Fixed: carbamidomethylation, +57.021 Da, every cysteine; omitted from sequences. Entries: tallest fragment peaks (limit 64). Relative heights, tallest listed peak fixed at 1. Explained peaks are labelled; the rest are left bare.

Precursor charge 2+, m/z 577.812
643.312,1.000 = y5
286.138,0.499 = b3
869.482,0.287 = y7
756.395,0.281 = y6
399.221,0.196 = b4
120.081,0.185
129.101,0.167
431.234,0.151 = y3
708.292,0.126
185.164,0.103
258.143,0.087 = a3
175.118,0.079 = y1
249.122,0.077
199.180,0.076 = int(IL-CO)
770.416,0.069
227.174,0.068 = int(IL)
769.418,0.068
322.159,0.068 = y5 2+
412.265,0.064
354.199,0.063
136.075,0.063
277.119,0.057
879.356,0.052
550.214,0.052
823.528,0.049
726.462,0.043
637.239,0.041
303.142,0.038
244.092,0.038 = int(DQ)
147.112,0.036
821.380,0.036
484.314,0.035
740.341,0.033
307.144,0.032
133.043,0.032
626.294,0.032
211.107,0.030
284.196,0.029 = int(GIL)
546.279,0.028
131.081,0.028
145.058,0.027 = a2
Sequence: DGILLPDQQR, 0.99
Formula: C49H83N15O17
Monoisotopic mass: 1153.6091 Da
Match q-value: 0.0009
From protein: RRM domain-containing protein (hrpf-1, Q9BIB7)
Residues: 151-160
Organism: Caenorhabditis elegans
Observed mass: 1153.609 Da
Order not fixed by the main ion series: D1-I3, P6-D7

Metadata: Organism(s): Caenorhabditis elegans. Recorded for this sample: material: embryos; treatment: heat stress (26 °C); extract: GFP-Trap immunoprecipitation. Digestion of the proteins employed trypsin. Setup: Orbitrap Exploris 480, HCD.